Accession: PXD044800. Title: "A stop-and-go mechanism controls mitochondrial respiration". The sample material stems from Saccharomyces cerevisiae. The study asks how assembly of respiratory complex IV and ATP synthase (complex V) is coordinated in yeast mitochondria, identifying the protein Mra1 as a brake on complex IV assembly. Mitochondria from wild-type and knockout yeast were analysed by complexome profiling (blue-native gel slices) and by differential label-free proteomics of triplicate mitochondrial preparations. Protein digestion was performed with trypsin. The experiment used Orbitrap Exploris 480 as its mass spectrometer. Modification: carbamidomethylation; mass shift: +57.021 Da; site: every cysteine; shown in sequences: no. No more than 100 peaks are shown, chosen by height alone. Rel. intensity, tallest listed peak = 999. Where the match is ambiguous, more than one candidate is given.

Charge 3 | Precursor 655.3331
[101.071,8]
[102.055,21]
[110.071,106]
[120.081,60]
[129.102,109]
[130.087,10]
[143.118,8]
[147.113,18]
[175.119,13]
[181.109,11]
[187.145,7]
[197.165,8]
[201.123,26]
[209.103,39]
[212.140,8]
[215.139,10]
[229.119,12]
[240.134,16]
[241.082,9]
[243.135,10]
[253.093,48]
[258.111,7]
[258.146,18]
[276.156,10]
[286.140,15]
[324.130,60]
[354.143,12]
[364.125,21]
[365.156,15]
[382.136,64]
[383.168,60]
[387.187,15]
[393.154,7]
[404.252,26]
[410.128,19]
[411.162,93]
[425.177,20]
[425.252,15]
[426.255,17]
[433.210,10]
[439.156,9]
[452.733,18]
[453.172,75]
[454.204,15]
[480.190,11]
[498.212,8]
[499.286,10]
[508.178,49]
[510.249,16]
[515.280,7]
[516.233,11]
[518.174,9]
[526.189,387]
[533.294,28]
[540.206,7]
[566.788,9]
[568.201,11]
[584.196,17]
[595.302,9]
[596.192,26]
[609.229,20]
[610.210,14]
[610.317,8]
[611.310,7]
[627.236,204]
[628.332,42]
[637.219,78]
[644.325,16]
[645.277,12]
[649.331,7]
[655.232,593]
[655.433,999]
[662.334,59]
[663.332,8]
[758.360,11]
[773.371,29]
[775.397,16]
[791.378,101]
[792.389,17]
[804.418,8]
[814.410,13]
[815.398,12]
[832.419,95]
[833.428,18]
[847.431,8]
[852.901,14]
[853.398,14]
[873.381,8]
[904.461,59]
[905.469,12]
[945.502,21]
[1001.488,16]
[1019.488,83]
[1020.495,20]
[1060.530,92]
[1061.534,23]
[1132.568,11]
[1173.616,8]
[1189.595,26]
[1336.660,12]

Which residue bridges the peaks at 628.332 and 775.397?
It works out to 147.065, which fits phenylalanine (F) (residue mass 147.068).

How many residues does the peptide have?
16 residues.

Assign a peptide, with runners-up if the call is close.
KIQEEFGLDLEEEKEK (99%)

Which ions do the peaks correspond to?
129.102 y1-18
791.378 y6
832.419 b7
1060.530 b9
1019.488 y8
120.081 F immonium
904.461 y7
662.334 y5
628.332 b5
773.371 y6-18
533.294 y4
404.252 y3
1189.595 y10
1061.534 b9 isotope
102.055 E immonium
945.502 b8
1020.495 y8 isotope
258.146 y2-18
147.113 y1
452.733 y7^2
833.428 b7 isotope
775.397 b6
644.325 y5-18
510.249 y8^2
1001.488 y8-18
387.187 y6-18^2
286.140 GLD internal
853.398 y14-18^2 isotope
852.901 y14-18^2
814.410 b7-18
1336.660 y11
905.469 y7 isotope
815.398 b7-17
1132.568 y9
758.360 b6-17
516.233 EEEK internal
276.156 y2
499.286 b4
433.210 FGLD internal
130.087 y1-17
595.302 y10^2
566.788 y9^2
1173.616 b10
610.317 b5-18
101.071 Q immonium
663.332 y5 isotope
611.310 b5-17
515.280 y4-18
649.331 precursor-18^3